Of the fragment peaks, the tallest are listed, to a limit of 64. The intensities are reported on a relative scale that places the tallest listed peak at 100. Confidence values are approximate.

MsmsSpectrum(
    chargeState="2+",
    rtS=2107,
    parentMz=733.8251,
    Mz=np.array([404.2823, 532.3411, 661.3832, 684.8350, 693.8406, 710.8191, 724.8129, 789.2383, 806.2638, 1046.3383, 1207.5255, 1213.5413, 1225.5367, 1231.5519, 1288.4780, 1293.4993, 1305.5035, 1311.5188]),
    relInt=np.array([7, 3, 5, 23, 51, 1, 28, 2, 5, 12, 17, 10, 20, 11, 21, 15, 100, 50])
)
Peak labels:
y5	806.26
b1 +[+304.2071]-V	404.28
b2 +Q	532.34
b3 +E	661.38
y5-NH3	789.24
y7-NH3	1046.34
precursor-H3PO4²⁺	684.84
precursor-H2O²⁺	724.81
Likeliest peptide: [+304.2071]-VQEC[+57.0215]NY[+79.9663]NR [high]
PTMs: a TMTpro tag on the N-terminus, carbamidomethylation on C4 and phosphorylation on Y6; Monoisotopic mass: 1465.6346 Da; Explained intensity: 22%; Cleavages seen: 3 of 7; Protein match: Plakophilin-4 (PKP4, Q99569); Protein positions: 489-496; Protein's organism: Homo sapiens

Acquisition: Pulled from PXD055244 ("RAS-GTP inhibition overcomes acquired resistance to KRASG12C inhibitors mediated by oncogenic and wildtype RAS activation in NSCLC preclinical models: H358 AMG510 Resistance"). Sample source (organism): Homo sapiens. The study examines how non-small cell lung cancer cells acquire resistance to the KRAS G12C inhibitor AMG510 (sotorasib). Parental and AMG510-resistant H358 cells, each untreated or treated with AMG510 in triplicate, were multiplexed with TMT. They were profiled for protein expression, global phosphorylation (IMAC) and tyrosine phosphorylation. Sample conditions: strain: NCI-H358; material: cells; mixed: parental and AMG510-resistant cells, untreated or AMG510-treated, 3 replicates each. Digestion: trypsin. Instrument | Q Exactive.